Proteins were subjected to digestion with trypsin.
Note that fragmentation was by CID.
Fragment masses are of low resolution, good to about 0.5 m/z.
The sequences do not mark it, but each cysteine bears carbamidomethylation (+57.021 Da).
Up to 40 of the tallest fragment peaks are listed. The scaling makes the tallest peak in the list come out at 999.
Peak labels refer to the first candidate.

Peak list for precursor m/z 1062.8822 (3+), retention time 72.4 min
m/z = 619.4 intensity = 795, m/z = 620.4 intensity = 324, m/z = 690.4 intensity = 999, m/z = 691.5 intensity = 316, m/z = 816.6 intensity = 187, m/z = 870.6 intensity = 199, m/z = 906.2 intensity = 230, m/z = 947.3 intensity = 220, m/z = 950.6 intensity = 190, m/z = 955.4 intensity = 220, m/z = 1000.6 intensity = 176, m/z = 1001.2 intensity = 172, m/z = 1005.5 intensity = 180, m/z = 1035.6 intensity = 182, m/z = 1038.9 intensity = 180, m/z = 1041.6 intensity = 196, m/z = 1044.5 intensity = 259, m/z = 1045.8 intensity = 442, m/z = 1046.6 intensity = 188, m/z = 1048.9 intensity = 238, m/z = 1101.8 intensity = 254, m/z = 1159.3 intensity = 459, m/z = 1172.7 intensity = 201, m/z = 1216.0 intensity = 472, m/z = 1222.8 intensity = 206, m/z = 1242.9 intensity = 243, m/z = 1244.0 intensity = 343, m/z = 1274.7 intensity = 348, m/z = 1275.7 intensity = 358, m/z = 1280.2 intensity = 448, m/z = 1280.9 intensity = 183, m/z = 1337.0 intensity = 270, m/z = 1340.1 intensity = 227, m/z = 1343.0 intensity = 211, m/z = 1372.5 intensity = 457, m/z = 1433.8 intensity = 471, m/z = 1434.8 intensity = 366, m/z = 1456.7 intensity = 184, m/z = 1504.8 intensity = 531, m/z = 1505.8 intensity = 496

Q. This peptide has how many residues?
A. Residue count: 29.

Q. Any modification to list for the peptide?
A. None to report.

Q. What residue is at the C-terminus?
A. Lysine [K].

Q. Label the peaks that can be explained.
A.
| m/z | ion |
|---|---|
| 816.6 | y7 |
| 1172.7 | y10 +DKI |
| 1000.6 | y18 2+ |
| 1101.8 | y20 2+ +TT |
| 1159.3 | y21 2+ +D |
| 1216.0 | y22 2+ +I |
| 1280.2 | y23 2+ +E |
| 1337.0 | y24 2+ +L |
| 1372.5 | y25 2+ +A |
| 870.6 | b8 |
| 1274.7 | b12 |
| 1242.9 | b23 2+ |
| 1343.0 | b25 2+ or y12 |
| 1456.7 | b27 2+ or b14-H2O |

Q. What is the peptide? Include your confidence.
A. KAEDALEIDTTSLSIQEVADKILEAVEQK (prob. 99%)

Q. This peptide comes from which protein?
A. Cytidylate kinase (cmk, P38493), residues 194 to 222.

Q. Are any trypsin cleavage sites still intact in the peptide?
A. Number missed: 2, directly after K1 and K21.

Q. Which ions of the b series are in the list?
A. b8, b12 and b23.